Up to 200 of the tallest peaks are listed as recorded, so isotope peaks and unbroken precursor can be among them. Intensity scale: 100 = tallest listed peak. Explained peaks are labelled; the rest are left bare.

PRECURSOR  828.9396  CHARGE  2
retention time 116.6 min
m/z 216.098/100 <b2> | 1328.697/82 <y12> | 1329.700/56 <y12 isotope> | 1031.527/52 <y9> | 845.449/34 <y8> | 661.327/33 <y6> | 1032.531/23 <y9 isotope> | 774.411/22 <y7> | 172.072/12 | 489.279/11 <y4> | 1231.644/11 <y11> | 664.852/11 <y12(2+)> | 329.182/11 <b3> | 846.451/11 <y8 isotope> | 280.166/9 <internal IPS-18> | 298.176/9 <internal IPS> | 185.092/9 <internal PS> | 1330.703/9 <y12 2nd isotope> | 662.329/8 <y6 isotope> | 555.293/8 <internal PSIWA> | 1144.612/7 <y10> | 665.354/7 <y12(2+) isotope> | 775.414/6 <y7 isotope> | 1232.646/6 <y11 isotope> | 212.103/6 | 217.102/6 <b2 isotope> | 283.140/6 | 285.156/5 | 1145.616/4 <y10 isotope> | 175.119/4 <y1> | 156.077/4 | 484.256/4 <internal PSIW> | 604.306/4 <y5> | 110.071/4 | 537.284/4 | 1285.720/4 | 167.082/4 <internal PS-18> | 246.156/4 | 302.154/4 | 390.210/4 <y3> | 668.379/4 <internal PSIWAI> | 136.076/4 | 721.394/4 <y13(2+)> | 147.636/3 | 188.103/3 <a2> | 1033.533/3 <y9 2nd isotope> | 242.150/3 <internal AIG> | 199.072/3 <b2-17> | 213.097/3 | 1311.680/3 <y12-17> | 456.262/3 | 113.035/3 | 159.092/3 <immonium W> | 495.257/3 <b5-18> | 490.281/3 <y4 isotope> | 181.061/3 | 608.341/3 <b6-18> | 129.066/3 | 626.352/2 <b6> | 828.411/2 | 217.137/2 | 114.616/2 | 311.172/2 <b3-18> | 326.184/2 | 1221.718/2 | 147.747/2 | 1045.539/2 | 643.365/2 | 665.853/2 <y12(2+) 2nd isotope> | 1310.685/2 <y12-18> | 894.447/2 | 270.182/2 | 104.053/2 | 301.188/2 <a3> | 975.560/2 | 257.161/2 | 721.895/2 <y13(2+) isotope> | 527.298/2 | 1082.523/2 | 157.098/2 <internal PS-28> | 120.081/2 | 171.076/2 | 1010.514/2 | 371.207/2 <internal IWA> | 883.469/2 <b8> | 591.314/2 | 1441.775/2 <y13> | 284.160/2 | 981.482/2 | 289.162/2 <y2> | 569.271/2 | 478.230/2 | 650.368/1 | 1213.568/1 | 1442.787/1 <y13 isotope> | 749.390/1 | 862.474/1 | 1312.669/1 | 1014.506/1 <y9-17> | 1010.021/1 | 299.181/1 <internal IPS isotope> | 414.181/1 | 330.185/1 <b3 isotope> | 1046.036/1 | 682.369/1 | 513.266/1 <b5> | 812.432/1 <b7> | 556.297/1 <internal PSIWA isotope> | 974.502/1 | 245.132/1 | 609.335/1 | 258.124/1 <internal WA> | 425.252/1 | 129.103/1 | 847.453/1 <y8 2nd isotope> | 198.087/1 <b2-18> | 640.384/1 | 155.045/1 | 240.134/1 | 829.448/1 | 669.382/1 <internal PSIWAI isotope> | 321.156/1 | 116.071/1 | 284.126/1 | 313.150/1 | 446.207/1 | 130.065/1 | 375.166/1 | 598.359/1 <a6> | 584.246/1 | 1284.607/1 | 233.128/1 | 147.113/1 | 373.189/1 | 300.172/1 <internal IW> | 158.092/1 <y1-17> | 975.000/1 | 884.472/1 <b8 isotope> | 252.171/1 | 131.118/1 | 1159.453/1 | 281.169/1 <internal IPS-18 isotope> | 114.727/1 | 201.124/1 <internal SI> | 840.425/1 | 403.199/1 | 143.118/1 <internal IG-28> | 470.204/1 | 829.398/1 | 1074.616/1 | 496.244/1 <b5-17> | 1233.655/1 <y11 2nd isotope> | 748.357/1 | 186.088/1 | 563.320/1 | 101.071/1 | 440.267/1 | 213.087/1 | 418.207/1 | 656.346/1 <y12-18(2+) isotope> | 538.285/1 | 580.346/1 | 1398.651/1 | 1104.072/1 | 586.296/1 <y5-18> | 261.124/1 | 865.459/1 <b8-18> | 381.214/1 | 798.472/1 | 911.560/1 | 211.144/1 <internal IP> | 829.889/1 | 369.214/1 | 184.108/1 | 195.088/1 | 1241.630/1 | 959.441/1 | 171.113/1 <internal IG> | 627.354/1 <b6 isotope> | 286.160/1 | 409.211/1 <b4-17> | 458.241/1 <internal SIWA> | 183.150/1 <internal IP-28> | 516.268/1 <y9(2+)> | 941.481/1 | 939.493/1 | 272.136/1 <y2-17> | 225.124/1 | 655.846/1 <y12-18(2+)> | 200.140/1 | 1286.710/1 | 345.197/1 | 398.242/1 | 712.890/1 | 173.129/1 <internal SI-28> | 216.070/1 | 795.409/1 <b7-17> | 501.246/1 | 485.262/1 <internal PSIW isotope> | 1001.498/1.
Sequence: TNIPSIWAIGDVTNR
Conf.: 99%
Chemical formula: C73H117N21O23 | Intensity explained: 77% | Measured neutral mass: 1655.865 Da

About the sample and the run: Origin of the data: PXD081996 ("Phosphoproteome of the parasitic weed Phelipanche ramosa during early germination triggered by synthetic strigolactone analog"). Sample conditions: organism: Phelipanche ramosa; material: seeds. Enzyme: trypsin. Acquired on Orbitrap Exploris 240 with HCD.